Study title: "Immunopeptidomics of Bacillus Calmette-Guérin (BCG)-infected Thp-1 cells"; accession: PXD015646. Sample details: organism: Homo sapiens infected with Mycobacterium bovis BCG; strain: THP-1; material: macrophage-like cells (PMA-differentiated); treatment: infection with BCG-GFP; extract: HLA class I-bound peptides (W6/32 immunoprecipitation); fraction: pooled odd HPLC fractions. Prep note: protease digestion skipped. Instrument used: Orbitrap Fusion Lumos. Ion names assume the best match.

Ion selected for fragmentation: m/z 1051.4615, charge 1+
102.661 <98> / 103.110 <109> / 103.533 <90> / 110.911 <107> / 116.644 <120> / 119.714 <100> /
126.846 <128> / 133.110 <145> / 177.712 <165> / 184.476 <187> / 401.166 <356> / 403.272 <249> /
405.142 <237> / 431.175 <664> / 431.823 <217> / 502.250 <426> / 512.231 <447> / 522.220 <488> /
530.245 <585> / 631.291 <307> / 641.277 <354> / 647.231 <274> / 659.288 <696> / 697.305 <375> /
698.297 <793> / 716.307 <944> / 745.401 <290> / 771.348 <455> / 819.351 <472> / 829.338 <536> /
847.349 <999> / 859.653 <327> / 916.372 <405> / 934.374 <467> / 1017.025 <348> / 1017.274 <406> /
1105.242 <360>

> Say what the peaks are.
522.220: y5, 431.175: b4, 530.245: b5, 659.288: b6, 716.307: b7, 847.349: b8, 934.374: b9, 512.231: b5-H2O, 641.277: b6-H2O, 698.297: b7-H2O, 829.338: b8-H2O, 916.372: b9-H2O, 502.250: a5, 631.291: a6, 819.351: a8, 401.166: internal DVEG, 405.142: internal EGMS

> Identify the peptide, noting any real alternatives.
1. SLDDVEGMSV (0.99)

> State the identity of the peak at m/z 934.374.
The ion b9 gives the peak at m/z 934.374; it corresponds to the first 9 residues (SLDDVEGMS), charge 1+.

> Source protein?
E3 ubiquitin-protein ligase RNF34 (RNF34, Q969K3, Homo sapiens), residues 260 to 269.

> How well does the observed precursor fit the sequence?
Theory gives m/z 1051.4612; the error is then +0.3 ppm.